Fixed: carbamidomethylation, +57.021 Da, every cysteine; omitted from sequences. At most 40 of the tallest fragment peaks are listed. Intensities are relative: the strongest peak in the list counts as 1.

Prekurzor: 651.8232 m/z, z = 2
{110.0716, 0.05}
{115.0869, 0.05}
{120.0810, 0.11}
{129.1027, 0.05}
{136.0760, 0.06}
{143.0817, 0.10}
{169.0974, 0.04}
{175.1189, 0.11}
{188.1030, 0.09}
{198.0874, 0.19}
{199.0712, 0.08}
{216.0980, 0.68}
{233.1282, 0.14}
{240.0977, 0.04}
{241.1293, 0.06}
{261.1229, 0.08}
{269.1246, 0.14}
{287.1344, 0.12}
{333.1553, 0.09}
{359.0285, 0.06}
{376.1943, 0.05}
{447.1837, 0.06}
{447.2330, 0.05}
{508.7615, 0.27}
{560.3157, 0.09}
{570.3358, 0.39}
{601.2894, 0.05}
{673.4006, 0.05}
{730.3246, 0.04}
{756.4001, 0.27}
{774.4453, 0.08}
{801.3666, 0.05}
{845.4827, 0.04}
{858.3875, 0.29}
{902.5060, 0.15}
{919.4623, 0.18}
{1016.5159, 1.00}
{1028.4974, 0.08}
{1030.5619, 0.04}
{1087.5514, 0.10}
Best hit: NTAPYGEPQLGR - confident
Mods: none | Formula: C56H87N17O19 | Calculated monoisotopic mass: 1301.6364 Da | Share of listed intensity explained: 71% | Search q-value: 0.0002 | From protein: Polysaccharide biosynthesis protein with aminopeptidase-like domain (FRAAL6242, Q0RCG0) | Protein positions: 395-406 | Residues whose order the peaks leave open: N1-T2, G6-E7, P8-G11
Fragment assignments:
* 175.1189 = y(1)
* 570.3358 = y(5)
* 756.4001 = y(7)
* 919.4623 = y(8)
* 1016.5159 = y(9)
* 508.7615 = y(9)++
* 1087.5514 = y(10)
* 216.0980 = b(2)
* 287.1344 = b(3)
* 198.0874 = b(2)-H2O
* 199.0712 = b(2)-NH3
* 269.1246 = b(3)-H2O
* 188.1030 = a(2)
* 169.0974 = internal AP
* 233.1282 = internal PY-CO
* 261.1229 = internal PY
* 447.1837 = internal PYGE
* 136.0760 = Y immonium

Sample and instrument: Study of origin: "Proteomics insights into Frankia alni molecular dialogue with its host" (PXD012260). Taxon: Frankia alni ACN14a. Experimental condition: strain: ACN14a. Protein cleavage by trypsin. The experiment used Q Exactive as its mass spectrometer.